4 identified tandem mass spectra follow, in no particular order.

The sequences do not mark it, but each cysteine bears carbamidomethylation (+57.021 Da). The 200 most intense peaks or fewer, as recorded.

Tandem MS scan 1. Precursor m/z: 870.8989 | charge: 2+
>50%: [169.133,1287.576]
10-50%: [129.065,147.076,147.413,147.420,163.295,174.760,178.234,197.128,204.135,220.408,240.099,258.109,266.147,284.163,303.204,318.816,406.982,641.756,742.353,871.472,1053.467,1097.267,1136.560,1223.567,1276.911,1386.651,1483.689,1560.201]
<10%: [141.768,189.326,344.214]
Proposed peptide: EQPVSFCNM[+15.9949]SEIVGK, strong, 90%
Peak assignments:
y2	204.135
y3	303.204
y9	1053.467
y11	1287.576
y12	1386.651
y13	1483.689
y13^2+	742.353
b2	258.109
b2-18	240.099
internal PV-28	169.133
internal PV	197.128
internal PVS	284.163

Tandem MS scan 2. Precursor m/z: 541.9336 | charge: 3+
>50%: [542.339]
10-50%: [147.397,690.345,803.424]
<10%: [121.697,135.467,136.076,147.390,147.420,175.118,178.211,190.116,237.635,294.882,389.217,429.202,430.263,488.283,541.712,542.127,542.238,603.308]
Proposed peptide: QSFDETLLSDVVDR, strong, 90%
Peak assignments:
y1	175.118
y3	389.217
y4	488.283
y5	603.308
y6	690.345
y7	803.424

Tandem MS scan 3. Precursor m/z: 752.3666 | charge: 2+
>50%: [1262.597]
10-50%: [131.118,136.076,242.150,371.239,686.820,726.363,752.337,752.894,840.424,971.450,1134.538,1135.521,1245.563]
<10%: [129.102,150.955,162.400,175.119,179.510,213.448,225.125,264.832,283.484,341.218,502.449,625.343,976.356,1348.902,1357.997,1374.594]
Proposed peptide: LQQYMNTFTTTR, strong, 90%
Peak assignments:
y1	175.119
y5	625.343
y7	840.424
y8	971.450
y9	1134.538
y10	1262.597
b2	242.150
y10-17	1245.563
y11-18^2+	686.820
b2-17	225.125
immonium Y	136.076

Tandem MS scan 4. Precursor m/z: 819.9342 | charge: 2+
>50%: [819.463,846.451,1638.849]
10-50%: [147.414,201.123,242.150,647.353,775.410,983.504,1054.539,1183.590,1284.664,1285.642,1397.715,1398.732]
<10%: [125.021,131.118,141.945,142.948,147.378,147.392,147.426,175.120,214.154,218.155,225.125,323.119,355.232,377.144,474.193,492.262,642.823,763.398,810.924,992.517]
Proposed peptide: LQLTEAHAQPVFER, very strong, 99%
Peak assignments:
y1	175.120
y5	647.353
y6	775.410
y7	846.451
y8	983.504
y8^2+	492.262
y9	1054.539
y10	1183.590
y11^2+	642.823
y12	1397.715
y13^2+	763.398
b2	242.150
b3	355.232
b9	992.517
b2-17	225.125
a2	214.154
precursor-18^2+	810.924

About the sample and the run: Species listed for the study: Spodoptera frugiperda and Trichoplusia ni. The digestion used trypsin. Charge deconvolution was applied to those fragments whose charge was readable.